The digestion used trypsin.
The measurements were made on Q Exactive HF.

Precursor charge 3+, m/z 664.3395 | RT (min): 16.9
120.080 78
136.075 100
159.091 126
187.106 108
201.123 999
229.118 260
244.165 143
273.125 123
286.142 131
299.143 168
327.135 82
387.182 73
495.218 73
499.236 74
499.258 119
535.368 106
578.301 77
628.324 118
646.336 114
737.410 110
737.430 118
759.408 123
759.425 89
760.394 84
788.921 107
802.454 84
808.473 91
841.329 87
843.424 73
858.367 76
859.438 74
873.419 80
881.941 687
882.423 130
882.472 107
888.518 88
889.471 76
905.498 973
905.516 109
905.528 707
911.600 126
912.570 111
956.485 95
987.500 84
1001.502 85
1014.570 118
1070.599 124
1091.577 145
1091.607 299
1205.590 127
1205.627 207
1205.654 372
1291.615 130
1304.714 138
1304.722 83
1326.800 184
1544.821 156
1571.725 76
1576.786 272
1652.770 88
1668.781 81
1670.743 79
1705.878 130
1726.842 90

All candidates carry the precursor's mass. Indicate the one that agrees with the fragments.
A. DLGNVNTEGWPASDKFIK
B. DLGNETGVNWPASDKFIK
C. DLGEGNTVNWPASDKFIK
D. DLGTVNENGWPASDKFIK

Choose C, DLGEGNTVNWPASDKFIK.

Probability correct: 0.99
Fragment ions: 120.080 (immonium F), 159.091 (immonium W), 201.123 (a2), 229.118 (b2), 286.142 (b3), 535.368 (y4), 737.410 (y6), 760.394 (y13^2), 788.921 (y14^2), 873.419 (y16-17^2), 881.941 (y16^2), 905.516 (y8), 1091.577 (y9), 1205.627 (y10), 1304.714 (y11), 1576.786 (y14), 1705.878 (y15)